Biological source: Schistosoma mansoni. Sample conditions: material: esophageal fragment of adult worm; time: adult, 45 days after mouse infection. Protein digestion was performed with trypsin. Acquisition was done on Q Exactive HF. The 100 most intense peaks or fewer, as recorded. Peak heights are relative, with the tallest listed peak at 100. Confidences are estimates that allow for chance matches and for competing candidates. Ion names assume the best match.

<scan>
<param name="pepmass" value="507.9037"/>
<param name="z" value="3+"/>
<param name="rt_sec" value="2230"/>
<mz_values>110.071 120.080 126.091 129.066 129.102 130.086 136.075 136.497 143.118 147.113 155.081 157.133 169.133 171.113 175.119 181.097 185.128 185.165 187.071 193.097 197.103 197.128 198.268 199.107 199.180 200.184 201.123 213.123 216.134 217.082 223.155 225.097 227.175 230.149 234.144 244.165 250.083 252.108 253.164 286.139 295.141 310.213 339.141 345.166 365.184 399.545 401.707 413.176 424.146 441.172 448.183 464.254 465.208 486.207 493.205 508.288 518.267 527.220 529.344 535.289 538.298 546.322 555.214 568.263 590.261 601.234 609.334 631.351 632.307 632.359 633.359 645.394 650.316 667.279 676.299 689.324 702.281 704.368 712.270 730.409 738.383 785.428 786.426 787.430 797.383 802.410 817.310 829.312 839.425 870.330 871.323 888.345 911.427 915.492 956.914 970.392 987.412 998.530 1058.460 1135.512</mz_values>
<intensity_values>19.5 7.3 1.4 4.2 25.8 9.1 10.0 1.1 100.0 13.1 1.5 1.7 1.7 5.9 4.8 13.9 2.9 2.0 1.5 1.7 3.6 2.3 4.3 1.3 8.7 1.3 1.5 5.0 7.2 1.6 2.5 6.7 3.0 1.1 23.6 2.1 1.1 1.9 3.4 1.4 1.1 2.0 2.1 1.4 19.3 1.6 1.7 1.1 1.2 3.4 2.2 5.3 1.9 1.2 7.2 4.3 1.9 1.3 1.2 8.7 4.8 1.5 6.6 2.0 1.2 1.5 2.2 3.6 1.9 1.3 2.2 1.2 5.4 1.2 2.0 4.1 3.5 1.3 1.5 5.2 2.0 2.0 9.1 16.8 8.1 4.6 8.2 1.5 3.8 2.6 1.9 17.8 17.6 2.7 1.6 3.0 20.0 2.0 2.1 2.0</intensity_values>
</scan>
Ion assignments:
110.071 → immonium H
120.080 → immonium F
129.102 → y1-H2O
130.086 → y1-NH3
143.118 → a1
147.113 → y1
171.113 → b1
187.071 → internal-DA
197.103 → internal-SH-CO
216.134 → y2-H2O
217.082 → internal-SE
225.097 → internal-SH
230.149 → a2
234.144 → y2
252.108 → internal-HN
286.139 → internal-DAV
339.141 → internal-SHN
365.184 → y3
441.172 → internal-SESH
448.183 → internal-NFDA
464.254 → y4
486.207 → internal-SHNF
518.267 → y5-NH3
535.289 → y5
568.263 → y10^2
632.307 → y6-H2O
650.316 → y6
676.299 → y12^2
797.383 → y7
911.427 → y8
970.392 → b8-NH3
987.412 → b8
1058.460 → b9
1135.512 → y10
Shortlist:
* (cam)-LSESHNFDAVMSK 0.90
Mods: carbamidomethylation on the N-terminus
Molecular formula: C64H100N18O23S
Intensity explained: 60%
Bond coverage: 10 of 12
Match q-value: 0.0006
Source protein: 14 kDa fatty acid-binding protein (P29498)
Position in protein: 10-22
Residues whose order the peaks leave open: S2-E3, S4-H5